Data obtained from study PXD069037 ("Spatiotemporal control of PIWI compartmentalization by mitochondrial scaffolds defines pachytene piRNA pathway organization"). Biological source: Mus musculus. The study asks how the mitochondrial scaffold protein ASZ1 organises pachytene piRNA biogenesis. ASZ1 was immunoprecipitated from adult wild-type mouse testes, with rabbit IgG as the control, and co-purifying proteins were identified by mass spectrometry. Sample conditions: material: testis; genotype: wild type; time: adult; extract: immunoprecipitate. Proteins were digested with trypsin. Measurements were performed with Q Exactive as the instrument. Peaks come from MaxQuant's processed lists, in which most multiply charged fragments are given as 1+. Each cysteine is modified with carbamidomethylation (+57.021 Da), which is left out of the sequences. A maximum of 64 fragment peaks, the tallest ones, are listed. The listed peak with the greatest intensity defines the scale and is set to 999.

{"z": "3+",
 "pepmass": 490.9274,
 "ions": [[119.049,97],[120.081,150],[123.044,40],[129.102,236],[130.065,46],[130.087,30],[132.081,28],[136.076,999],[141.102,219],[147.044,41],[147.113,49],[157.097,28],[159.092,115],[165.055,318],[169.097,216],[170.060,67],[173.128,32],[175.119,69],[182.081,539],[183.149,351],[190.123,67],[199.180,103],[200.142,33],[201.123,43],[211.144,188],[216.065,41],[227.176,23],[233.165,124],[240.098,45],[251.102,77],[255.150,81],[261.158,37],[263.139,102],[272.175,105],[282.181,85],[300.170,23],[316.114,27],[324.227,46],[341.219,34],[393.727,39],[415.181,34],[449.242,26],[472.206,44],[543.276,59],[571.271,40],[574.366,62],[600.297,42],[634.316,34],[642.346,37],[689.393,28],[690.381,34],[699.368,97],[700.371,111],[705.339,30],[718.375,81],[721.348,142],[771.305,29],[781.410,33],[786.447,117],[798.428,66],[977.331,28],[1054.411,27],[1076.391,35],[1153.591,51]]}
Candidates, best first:
1. WLQQEPDGTIKR (70%)
Peaks accounted for:
- 159.09: W immonium
- 175.12: y1+
- 272.18: a2+
- 300.17: b2+
- 393.73: y7++
- 449.24: y8-H2O++
- 574.37: y5+
- 689.39: y6+
- 786.45: y7+
- 1153.59: y10-H2O+